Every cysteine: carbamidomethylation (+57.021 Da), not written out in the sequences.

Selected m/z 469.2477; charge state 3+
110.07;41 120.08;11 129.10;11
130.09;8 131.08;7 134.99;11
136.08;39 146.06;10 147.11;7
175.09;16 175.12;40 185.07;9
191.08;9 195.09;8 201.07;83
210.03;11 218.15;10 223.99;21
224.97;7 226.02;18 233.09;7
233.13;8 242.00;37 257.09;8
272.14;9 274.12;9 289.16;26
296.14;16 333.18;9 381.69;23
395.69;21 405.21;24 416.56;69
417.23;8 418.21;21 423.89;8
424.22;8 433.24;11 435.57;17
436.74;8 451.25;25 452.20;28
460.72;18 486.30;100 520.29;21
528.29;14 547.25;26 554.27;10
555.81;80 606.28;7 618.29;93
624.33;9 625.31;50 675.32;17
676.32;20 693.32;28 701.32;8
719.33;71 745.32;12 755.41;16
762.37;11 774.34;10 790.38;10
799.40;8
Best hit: TGHAQRPGDPTLR
Confidence in the match: 0.99
Elemental formula: C58H96N22O19 | Calculated mass: 1404.7222 Da | Explained intensity: 32% | Cleavages seen: 7 of 12 | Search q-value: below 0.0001 | Protein: Oxidative stress regulator AosR (aosR, P9WM25) | Species: Mycobacterium tuberculosis | Precursor neutral mass: 1404.721 Da | Residues the ladder does not order: Q5-R6, P7-D9, P10-L12
Annotated peaks:
110.07;41(immonium H) 120.08;11(?) 129.10;11(?)
130.09;8(?) 131.08;7(a2+) 134.99;11(?)
136.08;39(?) 146.06;10(?) 147.11;7(?)
175.09;16(b4-H2O++) 175.12;40(y1+) 185.07;9(?)
191.08;9(?) 195.09;8(?) 201.07;83(?)
210.03;11(?) 218.15;10(?) 223.99;21(?)
224.97;7(?) 226.02;18(?) 233.09;7(?)
233.13;8(?) 242.00;37(?) 257.09;8(?)
272.14;9(?) 274.12;9(?) 289.16;26(?)
296.14;16(b3+) 333.18;9(?) 381.69;23(?)
395.69;21(?) 405.21;24(?) 416.56;69(y11+++)
417.23;8(?) 418.21;21(?) 423.89;8(?)
424.22;8(?) 433.24;11(?) 435.57;17(y12+++)
436.74;8(?) 451.25;25(?) 452.20;28(?)
460.72;18(b9++) 486.30;100(y4+) 520.29;21(y9++)
528.29;14(?) 547.25;26(?) 554.27;10(?)
555.81;80(y10++) 606.28;7(?) 618.29;93(?)
624.33;9(y11++) 625.31;50(?) 675.32;17(?)
676.32;20(?) 693.32;28(?) 701.32;8(?)
719.33;71(?) 745.32;12(?) 755.41;16(y7+)
762.37;11(?) 774.34;10(?) 790.38;10(?)
799.40;8(?)

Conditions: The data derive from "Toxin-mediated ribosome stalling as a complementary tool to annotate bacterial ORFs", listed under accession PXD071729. Origin (species): Mycobacterium tuberculosis H37Rv. Peptides were generated by digestion with trypsin. The experiment used Orbitrap Eclipse as its mass spectrometer.